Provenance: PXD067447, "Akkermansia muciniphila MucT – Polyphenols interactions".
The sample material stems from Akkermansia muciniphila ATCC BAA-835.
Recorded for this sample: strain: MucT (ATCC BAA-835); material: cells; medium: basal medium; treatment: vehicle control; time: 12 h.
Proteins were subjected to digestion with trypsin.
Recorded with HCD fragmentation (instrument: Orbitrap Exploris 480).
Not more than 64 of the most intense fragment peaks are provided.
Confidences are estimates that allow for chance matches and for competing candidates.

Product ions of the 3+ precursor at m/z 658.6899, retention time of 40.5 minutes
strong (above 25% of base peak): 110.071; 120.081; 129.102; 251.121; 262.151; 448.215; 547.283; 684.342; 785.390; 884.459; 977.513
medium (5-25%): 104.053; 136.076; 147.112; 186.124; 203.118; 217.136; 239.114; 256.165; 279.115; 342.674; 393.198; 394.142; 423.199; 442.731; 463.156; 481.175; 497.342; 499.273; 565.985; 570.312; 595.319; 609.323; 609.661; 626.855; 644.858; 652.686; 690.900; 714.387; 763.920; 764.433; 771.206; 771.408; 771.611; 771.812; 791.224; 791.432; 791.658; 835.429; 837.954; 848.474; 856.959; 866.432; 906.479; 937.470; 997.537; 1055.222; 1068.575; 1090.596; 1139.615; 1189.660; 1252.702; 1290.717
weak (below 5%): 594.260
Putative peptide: FMDSLKLAAIVTHVADSR
Est. probability: 99%
Also possible: nothing close
Molecular formula: C87H144N24O26S; Precursor mass error: +3.8 ppm; Explained intensity: 77%; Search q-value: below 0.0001; Observed mass: 1973.048 Da; Residues the ladder does not order: A15-D16, S17-R18
What each peak is: y2 at 262.151, y7 at 785.390, y5 at 547.283, imm. H at 110.071, y6 at 684.342, a2 at 251.121, imm. F at 120.081, y4 at 448.215, y8 at 884.459, b9 at 977.513, b16^2+ at 856.959, y6^2+ at 342.674, b10 at 1090.596, y16^2+ at 848.474, y7^2+ at 393.198, y13^2+ at 690.900, y9 at 997.537, y11 at 1139.615, y12^2+ at 626.855, y10 at 1068.575, y16^3+ at 565.985, y17^3+ at 609.661, b2 at 279.115, y8^2+ at 442.731, y11^2+ at 570.312, imm. M at 104.053, b8 at 906.479, b4 at 481.175, b3 at 394.142, b13^2+ at 714.387, b7 at 835.429, b12 at 1290.717, y12 at 1252.702, p-H2O^3+ at 652.686, b11 at 1189.660, int(HVAD) at 423.199, int(LAA) at 256.165, int(TH) at 239.114, y9^2+ at 499.273, b14^2+ at 763.920, b5 at 594.260